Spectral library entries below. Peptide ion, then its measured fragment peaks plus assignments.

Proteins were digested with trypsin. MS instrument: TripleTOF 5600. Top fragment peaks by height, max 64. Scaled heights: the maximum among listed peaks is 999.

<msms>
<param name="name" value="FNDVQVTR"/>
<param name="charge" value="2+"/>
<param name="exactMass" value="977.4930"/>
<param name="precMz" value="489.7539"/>
<mz>120.08 136.07 185.15 217.09 228.11 230.11 245.09 246.13 262.13 263.12 272.16 276.17 286.15 288.19 302.16 314.14 341.17 357.25 360.13 375.23 377.16 378.14 385.24 413.18 428.21 431.19 444.24 459.23 472.22 477.22 487.25 487.32 495.26 503.29 504.30 507.26 557.31 574.29 579.33 585.32 587.27 602.37 688.33 690.34 700.38 717.39 727.36 733.39 737.37 750.36 752.34 766.38 767.36 793.37 794.40 808.39 809.39 814.41 823.41 831.42 832.44 841.42 880.42 929.51</mz>
<height>444 88 79 135 125 96 164 152 163 144 134 154 95 108 81 95 84 76 95 254 273 63 144 95 74 246 117 215 86 105 187 225 106 756 138 79 76 125 95 70 76 309 69 67 136 999 70 79 72 118 67 76 87 79 63 60 67 157 153 221 301 76 203 74</height>
<ann>"imm(F)" "" "" "" "" "" "b2-NH3" "" "" "" "" "" "" "" "" "" "" "" "b3-NH3" "y3" "" "" "" "" "" "" "" "" "" "" "" "" "" "y4" "" "" "" "" "" "" "" "y5" "" "" "" "y6" "" "" "" "" "" "" "" "" "" "" "" "y7-NH3" "" "y7" "" "" "" ""</ann>
</msms>
Chance of being right: 0.98

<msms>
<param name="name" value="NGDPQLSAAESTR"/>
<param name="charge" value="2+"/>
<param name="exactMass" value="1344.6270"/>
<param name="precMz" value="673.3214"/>
<mz>129.11 136.08 226.12 228.10 229.13 242.15 258.13 260.19 284.16 288.16 296.18 339.18 343.16 367.18 380.20 401.20 414.20 428.24 453.13 473.24 475.20 483.25 492.25 495.21 512.24 517.29 563.27 565.29 580.32 607.30 609.80 627.34 629.39 630.37 634.32 639.32 654.86 655.36 661.35 715.40 721.36 725.39 730.37 744.37 782.36 834.42 845.39 893.44 910.50 930.52 931.49 949.42 955.44 962.48 1034.59 1039.54 1043.45 1045.49 1059.53 1073.45 1129.53 1286.62 1308.71</mz>
<height>213 171 999 213 256 225 171 172 172 172 171 268 256 226 172 311 602 365 187 182 182 172 214 256 256 172 187 182 214 236 182 182 225 396 213 194 171 571 241 182 469 171 704 128 128 734 129 129 85 85 66 85 85 182 86 85 85 85 786 85 85 227 85</height>
<ann>"" "" "" "" "" "" "" "" "" "" "" "" "" "" "" "" "" "" "" "y9-NH3^2+" "" "" "y4" "" "" "" "y5" "" "" "y12-H2O^2+" "" "" "" "" "y6" "" "" "" "" "" "y7" "" "" "" "" "y8" "" "" "" "" "" "" "" "y9" "" "" "" "" "y10" "" "" "" ""</ann>
</msms>
Chance of being right: 0.99